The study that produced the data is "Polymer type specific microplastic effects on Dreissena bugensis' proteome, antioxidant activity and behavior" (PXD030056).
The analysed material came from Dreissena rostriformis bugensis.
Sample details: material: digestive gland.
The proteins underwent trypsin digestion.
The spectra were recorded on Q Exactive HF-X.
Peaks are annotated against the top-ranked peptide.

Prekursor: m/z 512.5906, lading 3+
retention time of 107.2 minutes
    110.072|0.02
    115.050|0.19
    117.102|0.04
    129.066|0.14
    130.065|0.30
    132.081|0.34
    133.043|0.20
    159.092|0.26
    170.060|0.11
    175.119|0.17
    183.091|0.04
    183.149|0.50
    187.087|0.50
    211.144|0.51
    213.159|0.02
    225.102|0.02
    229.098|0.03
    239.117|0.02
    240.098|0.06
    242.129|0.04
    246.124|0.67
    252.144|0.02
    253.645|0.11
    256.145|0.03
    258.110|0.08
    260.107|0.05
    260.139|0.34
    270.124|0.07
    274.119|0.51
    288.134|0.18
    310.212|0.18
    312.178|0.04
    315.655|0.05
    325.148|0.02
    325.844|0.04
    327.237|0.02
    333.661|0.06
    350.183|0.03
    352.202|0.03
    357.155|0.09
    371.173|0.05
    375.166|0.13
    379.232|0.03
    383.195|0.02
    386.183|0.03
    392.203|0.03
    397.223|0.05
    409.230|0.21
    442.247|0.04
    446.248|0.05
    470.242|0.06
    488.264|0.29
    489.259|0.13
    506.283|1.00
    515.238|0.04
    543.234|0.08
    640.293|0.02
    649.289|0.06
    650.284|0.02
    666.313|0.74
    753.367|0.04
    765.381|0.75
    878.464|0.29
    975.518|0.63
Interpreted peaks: y4 (506.283) | y6 (765.381) | y5 (666.313) | a2 (246.124) | y8 (975.518) | b2 (274.119) | int. PL (211.144) | int. PL-CO (183.149) | int. WT-CO (260.139) | y8^2+ (488.264) | y7 (878.464) | imm(W) (159.092) | y3 (409.230) | imm(C(cam)) (133.043) | int. PLV (310.212) | int. WT (288.134) | y1 (175.119) | y4-NH3 (489.259) | b3 (375.166) | y4^2+ (253.645) | b3-H2O (357.155) | b4-H2O (543.234) | int. WT-H2O (270.124) | y5^2+ (333.661) | int. PLVC[+57.0215] (470.242) | y5-NH3 (649.289) | int. WPL (397.223) | int. VC[+57.0215] (260.107) | b6-H2O (753.367) | y2 (312.178) | y3-NH3 (392.203) | y5-NH3^2+ (325.148) | b5-H2O (640.293) | y6^2+ (383.195) | imm(H) (110.072) | int. LV (213.159)
First choice: SWTWPLVC[+57.0215]PPHR
Probability correct: 0.99
Formula: C72H102N20O16S
Share of listed intensity explained: 78%
Protein: Jacalin-type lectin domain-containing protein (DPMN_031957, A0A9D4M326)
Protein positions: 265-276
Order not shown by the fragments: S1-W2